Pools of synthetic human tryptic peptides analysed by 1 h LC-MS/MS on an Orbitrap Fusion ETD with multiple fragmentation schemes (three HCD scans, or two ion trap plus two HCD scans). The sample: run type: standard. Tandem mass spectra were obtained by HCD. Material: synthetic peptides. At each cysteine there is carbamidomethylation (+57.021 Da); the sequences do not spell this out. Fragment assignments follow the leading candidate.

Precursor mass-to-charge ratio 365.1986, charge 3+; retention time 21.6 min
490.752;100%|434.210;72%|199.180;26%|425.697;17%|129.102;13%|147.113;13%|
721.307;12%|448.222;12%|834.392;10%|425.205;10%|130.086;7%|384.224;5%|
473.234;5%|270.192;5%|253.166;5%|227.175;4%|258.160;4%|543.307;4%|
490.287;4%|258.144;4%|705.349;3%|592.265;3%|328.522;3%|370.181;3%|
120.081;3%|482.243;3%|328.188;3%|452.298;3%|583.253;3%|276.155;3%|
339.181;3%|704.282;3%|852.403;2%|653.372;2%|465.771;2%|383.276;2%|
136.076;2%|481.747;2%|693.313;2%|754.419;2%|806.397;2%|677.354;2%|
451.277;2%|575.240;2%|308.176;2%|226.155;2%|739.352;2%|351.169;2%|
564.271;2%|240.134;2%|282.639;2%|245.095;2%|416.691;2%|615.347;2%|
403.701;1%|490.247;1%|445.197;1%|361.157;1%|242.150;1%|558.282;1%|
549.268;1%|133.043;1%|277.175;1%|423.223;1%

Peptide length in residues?
Residue count: 8.

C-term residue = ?
K (lysine).

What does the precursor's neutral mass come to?
1092.574 Da, the result of (m/z minus 1.00728) times 3.

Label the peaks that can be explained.
147.113: y1, 276.155: y2, 423.223: y3, 583.253: y4, 739.352: y5, 370.181: y5 2+, 434.210: y6 2+, 490.752: y7 2+, 227.175: b2, 129.102: y1-H2O, 130.086: y1-NH3, 258.144: y2-H2O, 425.205: y6-H2O 2+, 425.697: y6-NH3 2+, 481.747: y7-H2O 2+, 482.243: y7-NH3 2+, 199.180: a2, 242.150: LQ internal, 445.197: QRC internal, 558.282: LQRC internal, 592.265: QRCF internal, 120.081: immonium F, 133.043: immonium C(cam)

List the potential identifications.
LLQRCFEK
Confidence: near certain, 99%

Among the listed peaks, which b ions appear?
b2.